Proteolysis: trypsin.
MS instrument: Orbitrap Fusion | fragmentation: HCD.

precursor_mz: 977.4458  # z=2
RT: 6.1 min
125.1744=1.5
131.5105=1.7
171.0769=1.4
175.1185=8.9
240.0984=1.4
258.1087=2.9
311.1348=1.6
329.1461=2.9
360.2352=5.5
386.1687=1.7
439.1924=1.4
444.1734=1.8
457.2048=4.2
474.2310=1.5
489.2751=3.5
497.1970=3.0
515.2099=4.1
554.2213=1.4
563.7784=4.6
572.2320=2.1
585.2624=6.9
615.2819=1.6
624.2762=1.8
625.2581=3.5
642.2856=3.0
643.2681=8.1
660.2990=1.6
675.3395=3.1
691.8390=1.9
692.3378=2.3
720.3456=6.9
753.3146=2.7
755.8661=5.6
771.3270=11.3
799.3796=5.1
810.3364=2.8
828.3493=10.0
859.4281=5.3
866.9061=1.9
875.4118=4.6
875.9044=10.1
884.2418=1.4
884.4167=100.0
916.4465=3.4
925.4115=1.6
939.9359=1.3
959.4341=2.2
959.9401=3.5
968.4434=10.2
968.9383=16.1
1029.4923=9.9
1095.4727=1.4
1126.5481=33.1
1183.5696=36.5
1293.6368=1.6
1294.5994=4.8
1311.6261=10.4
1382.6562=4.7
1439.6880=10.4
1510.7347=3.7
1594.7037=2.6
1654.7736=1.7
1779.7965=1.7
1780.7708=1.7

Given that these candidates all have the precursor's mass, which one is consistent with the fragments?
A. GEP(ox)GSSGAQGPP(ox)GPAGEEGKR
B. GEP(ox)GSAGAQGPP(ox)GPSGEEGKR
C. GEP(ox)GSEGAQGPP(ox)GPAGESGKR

Answer: B
Matches among the b and y ions: 11 for A, 29 for B and 9 for C.

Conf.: high
Assigned peaks:
884.4167: y19²⁺
1183.5696: y12
1126.5481: y11
968.9383: precursor-NH3²⁺
771.3270: b9
1311.6261: y13
1439.6880: y15
968.4434: precursor-H2O²⁺
875.9044: y19-NH3²⁺
828.3493: b10
1029.4923: y10
175.1185: y1
643.2681: b8
720.3456: y15²⁺
755.8661: y16²⁺
360.2352: y3
859.4281: y8
799.3796: y17²⁺
1294.5994: y13-NH3
1382.6562: y14
875.4118: y19-H2O²⁺
563.7784: y11²⁺
457.2048: int(P(ox)GSAGA)
515.2099: b6
1510.7347: y16
625.2581: b8-H2O
489.2751: y4
916.4465: y9
675.3395: y6
497.1970: b6-H2O
258.1087: int(P(ox)GS)
329.1461: int(P(ox)GSA)
810.3364: b10-H2O
753.3146: b9-H2O
692.3378: y14²⁺ iso1
572.2320: b7
691.8390: y14²⁺
444.1734: b5
1654.7736: y18
386.1687: int(P(ox)GSAG)
1779.7965: b20
925.4115: b11
171.0769: int(P(ox)G)
1095.4727: b13
240.0984: int(P(ox)GS-H2O)
554.2213: b7-H2O
939.9359: y20-H2O²⁺